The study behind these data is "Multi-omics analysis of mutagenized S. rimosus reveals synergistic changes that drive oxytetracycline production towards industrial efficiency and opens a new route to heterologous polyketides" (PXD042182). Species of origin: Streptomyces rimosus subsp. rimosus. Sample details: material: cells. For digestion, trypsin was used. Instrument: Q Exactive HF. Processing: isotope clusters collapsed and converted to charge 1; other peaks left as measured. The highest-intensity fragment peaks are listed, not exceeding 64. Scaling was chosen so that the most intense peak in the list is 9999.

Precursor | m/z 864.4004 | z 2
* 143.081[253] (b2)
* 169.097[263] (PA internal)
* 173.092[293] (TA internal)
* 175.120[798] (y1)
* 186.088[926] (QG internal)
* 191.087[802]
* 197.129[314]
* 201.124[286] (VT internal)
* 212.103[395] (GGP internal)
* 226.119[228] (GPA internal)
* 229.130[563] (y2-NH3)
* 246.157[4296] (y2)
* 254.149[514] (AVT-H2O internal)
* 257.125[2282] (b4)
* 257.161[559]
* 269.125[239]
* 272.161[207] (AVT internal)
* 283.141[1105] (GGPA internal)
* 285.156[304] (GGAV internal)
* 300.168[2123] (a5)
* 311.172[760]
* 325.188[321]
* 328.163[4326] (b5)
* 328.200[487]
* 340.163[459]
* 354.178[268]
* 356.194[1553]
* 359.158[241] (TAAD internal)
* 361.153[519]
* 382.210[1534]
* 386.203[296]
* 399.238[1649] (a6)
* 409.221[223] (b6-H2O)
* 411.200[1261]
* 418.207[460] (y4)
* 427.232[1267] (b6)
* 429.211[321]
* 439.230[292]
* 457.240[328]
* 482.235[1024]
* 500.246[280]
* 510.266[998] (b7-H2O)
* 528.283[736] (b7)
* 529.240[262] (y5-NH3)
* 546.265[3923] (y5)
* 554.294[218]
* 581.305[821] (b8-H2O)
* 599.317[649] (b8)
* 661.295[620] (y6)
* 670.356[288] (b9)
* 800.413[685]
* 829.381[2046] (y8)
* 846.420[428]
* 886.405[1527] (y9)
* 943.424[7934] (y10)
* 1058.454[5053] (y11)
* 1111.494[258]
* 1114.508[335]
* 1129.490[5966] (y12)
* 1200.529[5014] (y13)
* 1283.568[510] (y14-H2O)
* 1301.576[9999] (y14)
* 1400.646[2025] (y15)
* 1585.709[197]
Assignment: AAGGAVTAADGGPADQGDAR, 99%
PTMs: none
Chemical formula: C68H110N24O29
Bonds covered: 15 of 19
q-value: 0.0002
Protein match: GABA permease (gabP3, A0ABY3Z6Q8)
Species: Streptomyces rimosus
Observed mass: 1726.786 Da
Order not fixed by the main ion series: P13-A14, G17-D18